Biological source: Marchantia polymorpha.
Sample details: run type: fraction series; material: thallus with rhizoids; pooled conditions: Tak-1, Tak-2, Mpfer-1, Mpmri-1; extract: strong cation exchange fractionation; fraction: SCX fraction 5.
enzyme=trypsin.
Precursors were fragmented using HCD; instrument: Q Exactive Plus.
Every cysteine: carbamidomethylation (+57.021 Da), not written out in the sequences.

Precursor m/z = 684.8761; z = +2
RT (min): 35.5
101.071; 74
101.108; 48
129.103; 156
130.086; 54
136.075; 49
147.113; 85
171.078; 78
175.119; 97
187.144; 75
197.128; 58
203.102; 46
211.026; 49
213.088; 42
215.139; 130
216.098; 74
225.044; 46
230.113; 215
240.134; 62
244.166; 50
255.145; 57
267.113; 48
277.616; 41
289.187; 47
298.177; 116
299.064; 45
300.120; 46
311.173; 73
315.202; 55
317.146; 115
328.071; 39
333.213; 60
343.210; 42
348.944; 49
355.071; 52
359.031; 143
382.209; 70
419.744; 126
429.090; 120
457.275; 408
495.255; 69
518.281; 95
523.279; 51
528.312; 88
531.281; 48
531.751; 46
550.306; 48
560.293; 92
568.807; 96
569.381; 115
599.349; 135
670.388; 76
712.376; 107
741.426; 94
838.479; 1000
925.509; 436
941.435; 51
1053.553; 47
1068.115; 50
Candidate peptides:
1. LTTQSPAAAAPAAAK (prob. 99%)
Molecular formula: C59H101N17O20
Explained intensity: 69%
Bond coverage: 10 of 14
Measured neutral mass: 1367.738 Da
Marked peaks: {"immonium Q": 101.071, "immonium K": 101.108, "y1-18": 129.103, "y1-17": 130.086, "y1": 147.113, "a2": 187.144, "b2-18": 197.128, "internal TT": 203.102, "b2": 215.139, "internal QS": 216.098, "internal TQ": 230.113, "internal PAA": 240.134, "y3": 289.187, "b3-18": 298.177, "internal PAAA": 311.173, "internal TQS": 317.146, "internal PAAAA": 382.209, "y10^2": 419.744, "y5": 457.275, "y12-18^2": 518.281, "y6": 528.312, "b5": 531.281, "y13-18^2": 568.807, "y7": 599.349, "y8": 670.388, "y9": 741.426, "y10": 838.479, "y11": 925.509}